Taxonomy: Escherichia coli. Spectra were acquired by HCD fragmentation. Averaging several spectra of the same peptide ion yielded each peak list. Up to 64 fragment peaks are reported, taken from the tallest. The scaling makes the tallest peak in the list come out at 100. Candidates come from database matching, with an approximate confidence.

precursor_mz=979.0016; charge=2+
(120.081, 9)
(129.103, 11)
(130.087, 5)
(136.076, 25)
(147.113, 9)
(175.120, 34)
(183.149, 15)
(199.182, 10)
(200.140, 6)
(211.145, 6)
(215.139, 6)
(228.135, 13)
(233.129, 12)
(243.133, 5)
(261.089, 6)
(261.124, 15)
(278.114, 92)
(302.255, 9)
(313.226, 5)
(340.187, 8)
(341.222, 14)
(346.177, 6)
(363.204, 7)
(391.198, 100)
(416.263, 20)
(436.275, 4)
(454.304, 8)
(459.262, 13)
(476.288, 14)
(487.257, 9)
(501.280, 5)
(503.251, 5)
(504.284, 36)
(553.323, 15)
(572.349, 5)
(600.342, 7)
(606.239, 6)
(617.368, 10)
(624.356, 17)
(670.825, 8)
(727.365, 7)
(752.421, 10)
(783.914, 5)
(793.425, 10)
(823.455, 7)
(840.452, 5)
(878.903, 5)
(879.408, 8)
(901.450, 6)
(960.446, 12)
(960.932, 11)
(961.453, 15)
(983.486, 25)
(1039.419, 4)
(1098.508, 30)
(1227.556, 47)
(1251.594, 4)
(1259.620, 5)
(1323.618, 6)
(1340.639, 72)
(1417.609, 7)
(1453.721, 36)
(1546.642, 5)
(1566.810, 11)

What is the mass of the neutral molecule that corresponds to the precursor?
1955.989 Da, i.e. (m/z − 1.00728) × 2.

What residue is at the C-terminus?
Arginine [R].

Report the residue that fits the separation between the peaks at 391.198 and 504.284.
The difference is 113.086, which corresponds to leucine or isoleucine (L/I), residue mass 113.084.

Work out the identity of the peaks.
{"y_1 +R": 175.120, "y_4 +GAI": 416.263, "y_5 +H": 553.323, "y_6 +A": 624.356, "y_7 +Q": 752.421, "y_8 +A": 823.455, "y_9 +C[Carbamidomethyl]": 983.486, "y_10 +D": 1098.508, "y_11 +E": 1227.556, "y_12 +L": 1340.639, "y_12^2": 670.825, "y_13 +I": 1453.721, "y_13^2": 727.365, "y_14 +L": 1566.810, "y_14^2": 783.914, "y_15^2 +L": 840.452, "b_2 +YN": 278.114, "b_3 +L": 391.198, "b_4 +L": 504.284, "b_5 +I": 617.368, "y_12-17": 1323.618, "b_2-17": 261.089, "b_4-17": 487.257, "b_5-17": 600.342, "a_3": 363.204, "a_4": 476.288, "internal NL-28": 200.140, "internal LE-28": 215.139, "internal NL": 228.135, "internal LE": 243.133, "internal NLL": 341.222, "internal NLLI": 454.304, "immonium Y": 136.076}

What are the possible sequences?
YNLLILEDC[Carbamidomethyl]AQAHGAIR
Reliability: secure

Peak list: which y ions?
y1, y4, y5, y6, y7, y8, y9, y10, y11, y12, y13, y14 and y15.

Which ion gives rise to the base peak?
The ion observed at m/z 391.198 is b_3. It represents the first 3 residues (YNL), charge 1+.

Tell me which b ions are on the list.
b2, b3, b4 and b5.